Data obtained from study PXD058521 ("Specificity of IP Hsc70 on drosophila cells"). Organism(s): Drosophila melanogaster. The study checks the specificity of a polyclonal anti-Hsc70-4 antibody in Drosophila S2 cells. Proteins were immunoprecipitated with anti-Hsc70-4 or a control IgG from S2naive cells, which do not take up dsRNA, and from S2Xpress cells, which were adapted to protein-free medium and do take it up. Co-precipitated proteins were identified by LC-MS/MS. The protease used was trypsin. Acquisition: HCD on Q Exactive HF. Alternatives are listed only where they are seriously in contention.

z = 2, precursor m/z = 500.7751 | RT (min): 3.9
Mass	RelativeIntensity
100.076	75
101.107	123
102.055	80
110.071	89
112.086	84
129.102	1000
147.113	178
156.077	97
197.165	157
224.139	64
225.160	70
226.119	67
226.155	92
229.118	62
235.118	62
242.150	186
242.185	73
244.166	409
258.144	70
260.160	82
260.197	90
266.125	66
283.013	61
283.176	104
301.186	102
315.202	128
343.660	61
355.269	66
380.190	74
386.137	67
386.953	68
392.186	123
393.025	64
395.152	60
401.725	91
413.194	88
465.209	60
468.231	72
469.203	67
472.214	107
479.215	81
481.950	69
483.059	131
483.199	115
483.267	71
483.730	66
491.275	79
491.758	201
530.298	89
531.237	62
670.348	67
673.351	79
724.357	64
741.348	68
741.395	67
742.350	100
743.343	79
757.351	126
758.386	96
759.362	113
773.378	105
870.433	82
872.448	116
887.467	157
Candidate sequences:
1. KLNDAQAP(ox)K | fairly confident
Modified residues: oxidation on P8
Monoisotopic mass: 999.5349 Da
Intensity explained: 34%
Bonds covered: 6 of 8
Neutral mass: 999.536 Da
Stretches of unproven order: N3-D4, A5-Q6
Fragment annotation: 147.113 = y1, 260.160 = y2, 530.298 = y5, 759.362 = y7, 380.190 = y7²⁺, 872.448 = y8, 242.185 = b2, 670.348 = b6, 741.395 = b7, 129.102 = y1-H2O, 242.150 = y2-H2O, 741.348 = y7-H2O, 225.160 = b2-NH3, 724.357 = b7-NH3, 101.107 = a1